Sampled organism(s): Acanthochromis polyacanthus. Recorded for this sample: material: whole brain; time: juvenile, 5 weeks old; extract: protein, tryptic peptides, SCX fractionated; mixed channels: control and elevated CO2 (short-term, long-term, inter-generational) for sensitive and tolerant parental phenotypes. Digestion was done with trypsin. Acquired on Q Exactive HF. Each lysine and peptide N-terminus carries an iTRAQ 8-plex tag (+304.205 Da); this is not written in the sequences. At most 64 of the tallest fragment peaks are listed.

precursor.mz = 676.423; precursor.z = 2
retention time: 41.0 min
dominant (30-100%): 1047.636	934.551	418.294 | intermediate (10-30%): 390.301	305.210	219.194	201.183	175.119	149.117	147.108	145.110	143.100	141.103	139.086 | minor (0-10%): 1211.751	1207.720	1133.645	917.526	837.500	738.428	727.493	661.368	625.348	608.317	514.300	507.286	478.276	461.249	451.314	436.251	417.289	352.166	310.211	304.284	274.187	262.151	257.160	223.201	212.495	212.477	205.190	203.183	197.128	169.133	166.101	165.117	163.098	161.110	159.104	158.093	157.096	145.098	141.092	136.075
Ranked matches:
1) LPVLFGFVR [99%]
Modified residues: only the fixed ones; Elemental formula: C60[13C]7H106N15[15N]O13; Calculated monoisotopic mass: 1350.8330 Da; Backbone bonds with an ion: 7 of 8; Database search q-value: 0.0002; Protein match: UBX domain-containing protein 6 (A0A3Q1FEC7); Location: 357-365; Measured neutral mass: 1350.831 Da
Peak annotations: 175.119 (y1+), 274.187 (y2+), 478.276 (y4+), 625.348 (y5+), 738.428 (y6+), 837.500 (y7+), 934.551 (y8+), 418.294 (b1+), 727.493 (b4+), 158.093 (y1-NH3+), 257.160 (y2-NH3+), 461.249 (y4-NH3+), 608.317 (y5-NH3+), 917.526 (y8-NH3+), 390.301 (a1+), 169.133 (internal PV-CO), 197.128 (internal PV), 310.211 (internal PVL), 352.166 (internal FGF), 514.300 (internal PVLFG), 661.368 (internal PVLFGF), 305.210 (tag ion)